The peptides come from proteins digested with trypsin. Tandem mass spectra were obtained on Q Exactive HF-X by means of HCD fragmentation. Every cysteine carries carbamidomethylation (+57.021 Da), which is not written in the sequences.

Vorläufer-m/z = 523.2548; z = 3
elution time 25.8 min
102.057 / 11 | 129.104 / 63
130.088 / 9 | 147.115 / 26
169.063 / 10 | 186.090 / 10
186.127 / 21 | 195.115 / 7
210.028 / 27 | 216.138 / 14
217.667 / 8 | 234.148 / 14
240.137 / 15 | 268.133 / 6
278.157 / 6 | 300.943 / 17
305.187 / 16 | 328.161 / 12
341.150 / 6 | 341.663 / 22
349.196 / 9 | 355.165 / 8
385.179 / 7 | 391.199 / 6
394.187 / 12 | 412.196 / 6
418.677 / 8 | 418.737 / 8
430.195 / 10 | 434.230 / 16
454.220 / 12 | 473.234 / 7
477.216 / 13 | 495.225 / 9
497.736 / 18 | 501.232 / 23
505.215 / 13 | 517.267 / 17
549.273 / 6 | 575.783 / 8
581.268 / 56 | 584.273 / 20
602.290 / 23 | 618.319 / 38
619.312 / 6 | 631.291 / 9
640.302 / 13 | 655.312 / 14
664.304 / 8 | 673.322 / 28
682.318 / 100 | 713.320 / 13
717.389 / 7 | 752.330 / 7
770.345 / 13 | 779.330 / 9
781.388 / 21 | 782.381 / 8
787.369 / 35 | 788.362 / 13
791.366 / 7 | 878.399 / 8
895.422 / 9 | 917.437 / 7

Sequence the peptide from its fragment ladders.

Precursor m/z 523.2548, charge 3+, neutral mass 1566.743 Da.

In the y series, reading runs from the C-terminus and begins at water plus a proton (19.018):
y1 147.115: +128.097 = K
y2 234.148: +87.033 = S
y3 305.187: +71.039 = A
y4 434.230: +129.043 = E
y5 581.268: +147.038 = M(+15.99)
y6 682.318: +101.050 = T
y7 781.388: +99.070 = V
y8 895.422: +114.034 = N
Remaining mass between the last y ion and MH+: 672.33 = a gap (residues unknown)

Beginning at a proton (1.007), read the b ions from the N-terminus:
b? 430.195: +429.188 = a gap (residues unknown)
b? 501.232: +71.037 = A
b? 602.290: +101.058 = T
b? 673.322: +71.032 = A
b? 787.369: +114.047 = N

What the steps support is {429.188}ATANVTM[Oxidation]EASK; they leave the rest open.

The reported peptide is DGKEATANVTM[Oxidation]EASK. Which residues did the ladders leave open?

The gap of 429.188 is DGKE, calculated 429.186.
Whole peptide: calculated 1566.720 Da, measured 1566.743.

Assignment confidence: 99%
Interpreted peaks: 147.115 (y1) | 234.148 (y2) | 305.187 (y3) | 434.230 (y4) | 581.268 (y5) | 682.318 (y6) | 341.663 (y6++) | 781.388 (y7) | 391.199 (y7++) | 895.422 (y8) | 430.195 (b4) | 501.232 (b5) | 602.290 (b6) | 673.322 (b7) | 787.369 (b8) | 394.187 (b8++) | 129.104 (y1-H2O) | 130.088 (y1-NH3) | 216.138 (y2-H2O) | 517.267 (y5-CH4SO) | 618.319 (y6-CH4SO) | 664.304 (y6-H2O) | 717.389 (y7-CH4SO) | 878.399 (y8-NH3) | 584.273 (b6-H2O) | 655.312 (b7-H2O) | 328.161 (b7-H2O++) | 770.345 (b8-NH3) | 385.179 (b8-H2O++) | 186.090 (AN internal) | 186.127 (GK internal) | 102.057 (imm E)